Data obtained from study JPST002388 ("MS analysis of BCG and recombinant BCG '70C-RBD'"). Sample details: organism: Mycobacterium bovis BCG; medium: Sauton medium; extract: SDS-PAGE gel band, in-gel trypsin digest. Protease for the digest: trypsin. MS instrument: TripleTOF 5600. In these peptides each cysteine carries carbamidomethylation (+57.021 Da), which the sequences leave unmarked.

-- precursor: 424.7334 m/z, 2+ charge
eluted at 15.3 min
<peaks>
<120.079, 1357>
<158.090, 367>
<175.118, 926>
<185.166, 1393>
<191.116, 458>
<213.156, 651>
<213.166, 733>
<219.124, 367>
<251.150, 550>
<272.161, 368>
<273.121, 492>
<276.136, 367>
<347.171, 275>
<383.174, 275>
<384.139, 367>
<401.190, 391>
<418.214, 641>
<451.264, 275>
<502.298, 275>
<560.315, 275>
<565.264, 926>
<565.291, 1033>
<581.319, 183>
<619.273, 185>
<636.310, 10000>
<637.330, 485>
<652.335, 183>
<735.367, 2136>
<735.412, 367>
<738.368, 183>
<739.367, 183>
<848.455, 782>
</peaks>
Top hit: IVAFQDR 95%
Backbone bonds with an ion: 4 of 6
Residues the ladder does not order: F4-D6
Annotation:
735.367: y6
120.079: immonium F
175.118: y1
565.264: y4
848.455: prec
213.156: b2
158.090: y1-NH3
619.273: y5-NH3